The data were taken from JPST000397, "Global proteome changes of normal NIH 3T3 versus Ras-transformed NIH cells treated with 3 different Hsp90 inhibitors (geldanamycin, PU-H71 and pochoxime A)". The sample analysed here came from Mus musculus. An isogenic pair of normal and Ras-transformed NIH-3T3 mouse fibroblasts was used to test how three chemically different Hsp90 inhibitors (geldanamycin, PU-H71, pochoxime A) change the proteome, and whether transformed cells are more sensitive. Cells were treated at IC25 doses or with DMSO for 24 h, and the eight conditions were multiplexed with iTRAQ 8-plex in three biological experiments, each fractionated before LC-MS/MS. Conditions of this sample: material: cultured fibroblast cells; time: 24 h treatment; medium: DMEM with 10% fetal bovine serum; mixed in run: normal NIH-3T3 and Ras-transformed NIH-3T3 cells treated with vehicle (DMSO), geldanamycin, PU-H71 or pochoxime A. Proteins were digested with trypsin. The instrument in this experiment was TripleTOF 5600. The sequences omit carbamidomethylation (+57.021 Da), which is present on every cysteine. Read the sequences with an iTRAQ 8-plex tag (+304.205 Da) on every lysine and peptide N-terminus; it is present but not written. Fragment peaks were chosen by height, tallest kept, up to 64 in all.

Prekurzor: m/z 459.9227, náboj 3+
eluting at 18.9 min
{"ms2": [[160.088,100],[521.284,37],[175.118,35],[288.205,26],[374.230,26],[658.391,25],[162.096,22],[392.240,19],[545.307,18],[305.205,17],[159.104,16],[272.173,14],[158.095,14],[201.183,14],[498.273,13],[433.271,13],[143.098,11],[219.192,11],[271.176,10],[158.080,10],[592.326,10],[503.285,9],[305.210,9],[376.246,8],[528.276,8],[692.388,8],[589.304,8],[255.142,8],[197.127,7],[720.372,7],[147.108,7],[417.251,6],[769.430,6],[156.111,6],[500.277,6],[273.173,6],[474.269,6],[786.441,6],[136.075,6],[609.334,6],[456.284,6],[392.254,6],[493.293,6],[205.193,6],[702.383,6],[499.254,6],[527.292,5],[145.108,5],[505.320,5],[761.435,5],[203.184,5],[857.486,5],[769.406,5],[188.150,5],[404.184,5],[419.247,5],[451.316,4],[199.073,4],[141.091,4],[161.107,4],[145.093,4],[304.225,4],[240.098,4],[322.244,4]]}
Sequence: SEAQLQEIR
How sure: 99%
PTMs: only the fixed ones | Calculated monoisotopic mass: 1376.7566 Da | Error: -7.5 ppm | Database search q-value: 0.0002 | From protein: Nuclear pore complex protein Nup214 (Nup214, Q80U93) | Location: 801-809 | Species: Mus musculus | Neutral mass: 1376.746 Da | Order taken from the database: none
Marked peaks: {"158.10": "y1-NH3", "175.12": "y1", "271.18": "y2-NH3", "288.21": "y2", "392.24": "b1", "417.25": "y3", "493.29": "a2", "499.25": "internal QLQE", "503.29": "b2-H2O", "521.28": "b2", "527.29": "y4-H2O", "528.28": "y4-NH3", "545.31": "y4", "592.33": "b3", "658.39": "y5", "692.39": "a4", "702.38": "b4-H2O", "720.37": "b4", "769.43": "y6-NH3", "786.44": "y6", "857.49": "y7"}